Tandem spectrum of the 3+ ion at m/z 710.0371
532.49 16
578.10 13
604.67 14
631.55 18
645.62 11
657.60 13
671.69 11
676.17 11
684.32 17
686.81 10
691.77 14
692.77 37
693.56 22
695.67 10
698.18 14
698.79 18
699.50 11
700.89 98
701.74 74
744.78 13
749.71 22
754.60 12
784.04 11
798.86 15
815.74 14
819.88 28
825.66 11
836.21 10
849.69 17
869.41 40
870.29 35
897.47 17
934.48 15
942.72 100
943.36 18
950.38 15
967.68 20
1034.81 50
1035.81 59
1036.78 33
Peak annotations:
692.77: b13++
749.71: b14++
631.55: y7
849.69: b16++
532.49: y6
934.48: b18++
815.74: y9
744.78: y8
657.60: b12++
578.10: y12++
Matches:
1. ETSHVEGFSPELALVTIGGGK 0.90
Modified residues: none; Theoretical neutral mass: 2127.0848 Da; Explained intensity: 18%; Bond coverage: 7 of 20; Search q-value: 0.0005; Neutral mass: 2127.089 Da; Order not shown by the fragments: E1-S9, P10-L12, I17-G18, G19-K21

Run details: Species sampled: Selaginella moellendorffii. Conditions of this sample: run type: fraction series; material: green tissue; extract: native protein extract, size exclusion chromatography; fraction: SEC fraction 06. Enzymatic digestion was performed using trypsin. Measured on Orbitrap Fusion Lumos. Low-resolution MS/MS; allow 0.5 m/z on fragment masses.